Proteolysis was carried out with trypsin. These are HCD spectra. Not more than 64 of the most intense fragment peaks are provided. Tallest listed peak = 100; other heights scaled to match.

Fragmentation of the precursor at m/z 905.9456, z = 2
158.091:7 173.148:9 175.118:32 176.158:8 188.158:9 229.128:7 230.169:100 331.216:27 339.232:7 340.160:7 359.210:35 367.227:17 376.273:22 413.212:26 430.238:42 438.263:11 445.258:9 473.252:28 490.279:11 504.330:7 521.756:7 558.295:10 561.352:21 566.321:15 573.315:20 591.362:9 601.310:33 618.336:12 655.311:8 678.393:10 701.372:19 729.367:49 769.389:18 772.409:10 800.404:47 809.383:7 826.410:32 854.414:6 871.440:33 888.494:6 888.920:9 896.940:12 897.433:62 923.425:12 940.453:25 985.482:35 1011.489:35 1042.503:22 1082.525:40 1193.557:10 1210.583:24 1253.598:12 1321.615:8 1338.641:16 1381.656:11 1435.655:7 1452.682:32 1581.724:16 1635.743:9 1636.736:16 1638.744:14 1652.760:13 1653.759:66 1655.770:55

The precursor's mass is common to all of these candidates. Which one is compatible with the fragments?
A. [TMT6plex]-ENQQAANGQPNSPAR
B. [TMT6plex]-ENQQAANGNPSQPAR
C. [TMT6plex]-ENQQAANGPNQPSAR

C, that is, [TMT6plex]-ENQQAANGPNQPSAR. Number of matched b and y ions: 19 for A, 19 for B and 21 for C.

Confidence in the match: very strong, 99%
Interpreted peaks: {"y_1-NH3": 158.091, "y_1": 175.118, "y_2-NH3": 229.128, "intact tag": 230.169, "a_1": 331.216, "int(PNQ)": 340.160, "b_1": 359.210, "y_4-NH3": 413.212, "y_4": 430.238, "a_2": 445.258, "b_2": 473.252, "y_5": 558.295, "a_3": 573.315, "b_3": 601.310, "y_6-NH3": 655.311, "a_4": 701.372, "b_4": 729.367, "y_7": 769.389, "a_5": 772.409, "b_5": 800.404, "y_8-NH3": 809.383, "y_8": 826.410, "b_6-NH3": 854.414, "b_6": 871.440, "p-H2O++": 896.940, "p-NH3++": 897.433, "y_9-NH3": 923.425, "y_9": 940.453, "b_7": 985.482, "y_10": 1011.489, "b_8": 1042.503, "y_11": 1082.525, "y_12-NH3": 1193.557, "y_12": 1210.583, "b_10": 1253.598, "y_13-NH3": 1321.615, "y_13": 1338.641, "b_11": 1381.656, "y_14-NH3": 1435.655, "y_14": 1452.682}